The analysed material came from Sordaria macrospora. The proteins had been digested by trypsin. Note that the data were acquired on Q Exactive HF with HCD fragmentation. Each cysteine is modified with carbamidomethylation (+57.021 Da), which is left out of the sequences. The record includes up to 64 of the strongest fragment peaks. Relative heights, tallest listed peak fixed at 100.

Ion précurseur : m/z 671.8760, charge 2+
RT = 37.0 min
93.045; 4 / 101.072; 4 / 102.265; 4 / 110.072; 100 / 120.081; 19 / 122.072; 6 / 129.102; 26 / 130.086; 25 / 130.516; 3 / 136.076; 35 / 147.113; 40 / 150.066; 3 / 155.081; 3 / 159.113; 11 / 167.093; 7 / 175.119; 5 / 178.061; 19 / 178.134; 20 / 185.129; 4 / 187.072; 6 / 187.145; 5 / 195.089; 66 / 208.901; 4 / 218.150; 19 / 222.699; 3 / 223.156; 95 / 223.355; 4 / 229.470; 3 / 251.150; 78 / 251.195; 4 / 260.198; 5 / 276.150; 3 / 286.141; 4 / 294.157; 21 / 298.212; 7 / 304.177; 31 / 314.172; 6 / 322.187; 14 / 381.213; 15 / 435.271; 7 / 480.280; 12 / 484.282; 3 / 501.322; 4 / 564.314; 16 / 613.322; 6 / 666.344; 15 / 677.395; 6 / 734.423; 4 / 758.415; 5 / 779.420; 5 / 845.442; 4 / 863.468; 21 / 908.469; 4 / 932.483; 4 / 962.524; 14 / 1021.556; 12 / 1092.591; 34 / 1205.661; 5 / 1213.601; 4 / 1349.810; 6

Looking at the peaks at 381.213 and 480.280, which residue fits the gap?
Observed difference: 99.067. Matching residue: valine (V). Residue mass: 99.068.

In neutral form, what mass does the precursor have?
Applying (m/z − 1.00728) × 2 yields 1341.737 Da.

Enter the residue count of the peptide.
Residue count: 12.

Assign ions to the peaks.
110.07	imm H
129.10	y1-H2O
130.09	y1-NH3
136.08	imm Y
147.11	y1
185.13	int. LA
187.07	int. GE
218.15	y2
223.16	a2
251.15	b2
286.14	int. GEV
298.21	int. LAL
304.18	b3-H2O
314.17	int. ALE
322.19	b3
381.21	y3
435.27	b4
480.28	y4
564.31	b5
666.34	y6
677.40	b6
734.42	b7
779.42	y7
845.44	b8-H2O
863.47	b8
908.47	y8
962.52	b9
1021.56	y9
1092.59	y10

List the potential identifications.
HLALEIGEVYAK - 99%